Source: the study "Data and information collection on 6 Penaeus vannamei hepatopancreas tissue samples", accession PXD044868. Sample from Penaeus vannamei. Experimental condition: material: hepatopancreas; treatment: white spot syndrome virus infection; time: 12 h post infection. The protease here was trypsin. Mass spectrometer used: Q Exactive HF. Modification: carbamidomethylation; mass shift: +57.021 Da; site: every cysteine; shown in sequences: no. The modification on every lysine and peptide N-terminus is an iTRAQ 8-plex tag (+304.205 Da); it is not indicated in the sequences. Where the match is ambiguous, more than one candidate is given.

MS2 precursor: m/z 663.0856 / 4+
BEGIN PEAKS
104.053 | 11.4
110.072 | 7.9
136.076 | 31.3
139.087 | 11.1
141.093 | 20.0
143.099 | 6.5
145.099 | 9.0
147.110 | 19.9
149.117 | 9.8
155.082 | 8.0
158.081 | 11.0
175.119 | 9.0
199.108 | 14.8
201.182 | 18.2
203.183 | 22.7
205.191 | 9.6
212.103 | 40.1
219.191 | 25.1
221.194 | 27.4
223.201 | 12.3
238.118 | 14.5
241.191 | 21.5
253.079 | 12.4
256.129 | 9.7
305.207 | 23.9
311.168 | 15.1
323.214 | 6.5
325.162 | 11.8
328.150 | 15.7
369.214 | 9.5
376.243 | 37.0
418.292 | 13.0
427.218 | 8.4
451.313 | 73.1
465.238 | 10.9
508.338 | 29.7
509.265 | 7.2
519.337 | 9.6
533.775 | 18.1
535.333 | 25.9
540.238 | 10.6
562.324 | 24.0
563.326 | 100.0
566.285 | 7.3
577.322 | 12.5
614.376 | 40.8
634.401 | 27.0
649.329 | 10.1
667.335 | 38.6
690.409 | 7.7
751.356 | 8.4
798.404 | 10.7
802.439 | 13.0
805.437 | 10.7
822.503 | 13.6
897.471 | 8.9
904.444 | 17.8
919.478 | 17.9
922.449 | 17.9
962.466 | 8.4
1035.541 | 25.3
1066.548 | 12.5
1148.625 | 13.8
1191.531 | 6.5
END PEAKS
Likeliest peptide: CTTPGTLIPNVNDCGMYK - 0.99
Modified residues: only the fixed ones
Formula: C99[13C]14H185N29[15N]2O35S3
Bonds covered: 11 of 17
Order not fixed by the main ion series: P4-T6, P9-V11, N12-D13, G15-M16
Annotation: 451.313 -> y1 | 614.376 -> y2 | 667.335 -> b3 | 136.076 -> immonium Y | 1035.541 -> b7 | 922.449 -> b6 | 904.444 -> b6-H2O | 311.168 -> internal PNV | 238.118 -> internal TPG-H2O | 1148.625 -> b8 | 802.439 -> y4 | 104.053 -> immonium M | 465.238 -> b1 | 540.238 -> internal PNVND | 649.329 -> b3-H2O | 256.129 -> internal TPG | 751.356 -> y10²⁺ | 962.466 -> y5 | 566.285 -> b2 | 1191.531 -> y7